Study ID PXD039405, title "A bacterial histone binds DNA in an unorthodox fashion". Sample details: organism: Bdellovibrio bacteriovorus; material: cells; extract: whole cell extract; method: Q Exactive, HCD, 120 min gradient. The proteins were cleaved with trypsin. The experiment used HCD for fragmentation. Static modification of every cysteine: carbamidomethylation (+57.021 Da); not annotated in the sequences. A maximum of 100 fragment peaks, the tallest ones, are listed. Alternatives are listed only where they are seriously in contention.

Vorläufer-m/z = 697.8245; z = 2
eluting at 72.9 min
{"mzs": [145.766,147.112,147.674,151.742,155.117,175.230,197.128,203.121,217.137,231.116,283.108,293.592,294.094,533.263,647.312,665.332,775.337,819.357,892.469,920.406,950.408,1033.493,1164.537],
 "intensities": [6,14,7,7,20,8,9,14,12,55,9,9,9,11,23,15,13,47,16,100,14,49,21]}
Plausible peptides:
1) VMMLTGDNEGTAR (prob. 99%)
PTMs: none; Precursor mass error: +1.0 ppm; Explained intensity: 66%; Bond coverage: 6 of 12; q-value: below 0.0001; Residues whose order the peaks leave open: V1-M2, G6-D7, E9-R13
Ion assignments:
* 203.121 = a2
* 231.116 = b2
* 533.263 = y5
* 647.312 = y6
* 819.357 = y8
* 920.406 = y9
* 1033.493 = y10
* 1164.537 = y11